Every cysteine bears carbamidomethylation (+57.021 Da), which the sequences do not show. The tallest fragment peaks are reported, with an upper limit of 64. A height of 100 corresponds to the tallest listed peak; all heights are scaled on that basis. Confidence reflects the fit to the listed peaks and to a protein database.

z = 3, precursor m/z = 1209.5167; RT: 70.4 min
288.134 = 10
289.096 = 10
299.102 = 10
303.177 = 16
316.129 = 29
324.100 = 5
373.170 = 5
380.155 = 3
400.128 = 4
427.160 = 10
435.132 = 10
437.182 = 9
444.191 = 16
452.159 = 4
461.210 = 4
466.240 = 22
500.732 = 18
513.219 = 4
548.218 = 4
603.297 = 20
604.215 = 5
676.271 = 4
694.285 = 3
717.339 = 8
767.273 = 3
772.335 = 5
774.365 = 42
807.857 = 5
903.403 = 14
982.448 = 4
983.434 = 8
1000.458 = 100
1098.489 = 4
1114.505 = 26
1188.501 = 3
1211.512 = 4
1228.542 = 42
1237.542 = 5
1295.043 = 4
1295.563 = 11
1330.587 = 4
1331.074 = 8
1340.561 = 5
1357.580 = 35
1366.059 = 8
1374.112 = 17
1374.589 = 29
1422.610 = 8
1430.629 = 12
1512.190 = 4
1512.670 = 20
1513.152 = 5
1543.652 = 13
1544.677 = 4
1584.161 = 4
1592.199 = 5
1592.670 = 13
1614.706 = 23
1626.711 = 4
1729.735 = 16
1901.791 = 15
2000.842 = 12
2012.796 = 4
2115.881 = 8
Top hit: WEQCYLSADVMKDVGDDAWENNPEGNHYQR
Assignment confidence: 99%
Mods: only the fixed ones | Molecular formula: C155H220N44O54S2 | Explained intensity: 79% | Backbone bonds with an ion: 24 of 29 | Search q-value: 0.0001 | Measured neutral mass: 3625.528 Da
Identified fragments:
- 1000.458: y8
- 1228.542: y10
- 774.365: y6
- 1357.580: y11
- 316.129: b2
- 1114.505: y9
- 1614.706: y13
- 466.240: y3
- 603.297: y4
- 500.732: y8^2
- 1374.112: y24^2
- 1729.735: y14
- 303.177: y2
- 444.191: b3
- 1901.791: y16
- 903.403: y7
- 1543.652: y12
- 1430.629: y25^2
- 2000.842: y17
- 288.134: a2
- 289.096: internal QC
- 427.160: b3-NH3
- 437.182: internal CYL
- 983.434: y8-NH3
- 717.339: y5
- 2115.881: y18
- 373.170: internal SADV
- 604.215: b4
- 772.335: y12^2
- 1340.561: y11-NH3
- 1237.542: y21^2
- 1592.199: y27^2
- 807.857: y13^2
- 324.100: internal CY
- 452.159: internal QCY
- 982.448: y8-H2O
- 1211.512: y10-NH3
- 1512.190: y26^2
- 1330.587: y23^2
- 1295.043: y22^2
- 1626.711: b13
- 767.273: b5

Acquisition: The analysed material came from Dreissena polymorpha. For digestion, trypsin was used. Recorded on Q Exactive HF.